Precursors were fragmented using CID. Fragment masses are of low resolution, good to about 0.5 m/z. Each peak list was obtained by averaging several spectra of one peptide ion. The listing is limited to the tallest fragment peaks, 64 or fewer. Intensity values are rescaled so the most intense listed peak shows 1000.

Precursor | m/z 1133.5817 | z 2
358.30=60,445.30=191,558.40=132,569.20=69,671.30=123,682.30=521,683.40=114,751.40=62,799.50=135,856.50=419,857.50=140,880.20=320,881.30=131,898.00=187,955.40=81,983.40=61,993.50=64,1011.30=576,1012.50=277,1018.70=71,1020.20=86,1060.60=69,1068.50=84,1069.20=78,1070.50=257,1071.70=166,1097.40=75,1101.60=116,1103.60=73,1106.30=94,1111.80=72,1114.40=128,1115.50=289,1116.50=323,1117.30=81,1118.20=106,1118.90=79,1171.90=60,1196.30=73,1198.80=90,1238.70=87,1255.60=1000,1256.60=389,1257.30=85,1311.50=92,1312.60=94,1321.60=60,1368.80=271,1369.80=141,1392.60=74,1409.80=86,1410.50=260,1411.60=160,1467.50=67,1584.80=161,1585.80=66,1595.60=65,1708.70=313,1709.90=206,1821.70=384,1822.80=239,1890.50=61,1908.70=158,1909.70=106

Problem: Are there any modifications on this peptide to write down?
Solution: Yes, the following: cyclisation to pyroglutamate on Q1.

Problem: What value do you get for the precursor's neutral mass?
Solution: In daltons, 2265.149, from (m/z − 1.00728) × 2.

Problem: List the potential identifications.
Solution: Q(-17.03)TLDQLSEIGQDVGQLLSNPK (confidence 99%)

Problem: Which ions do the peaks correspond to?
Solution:
y3+: 358.30
y4+: 445.30
y5+: 558.40
b5+: 569.20
y6+: 671.30
b6+: 682.30
b6+ isotope: 683.40
b7-H2O+: 751.40
y7+: 799.50
y8+: 856.50
y8+ isotope: 857.50
b8-H2O+: 880.20
y9+: 955.40
a9+: 983.40
b9-H2O+: 993.50
b9+: 1011.30
y19-H2O++: 1018.70
b10+: 1068.50
y20-H2O++: 1069.20
y10+: 1070.50
y10+ isotope: 1071.70
b11+: 1196.30
y11+: 1198.80
y12-NH3+: 1238.70
y12+: 1255.60
y12+ isotope: 1256.60
b12+: 1311.50
b12+ isotope: 1312.60
y13+: 1368.80
y13+ isotope: 1369.80
b13-H2O+: 1392.60
b13+: 1410.50
b13+ isotope: 1411.60
b14+: 1467.50
y15+: 1584.80
y15+ isotope: 1585.80
b15+: 1595.60
b16+: 1708.70
b17+: 1821.70
b17+ isotope: 1822.80
b18+: 1908.70
b18+ isotope: 1909.70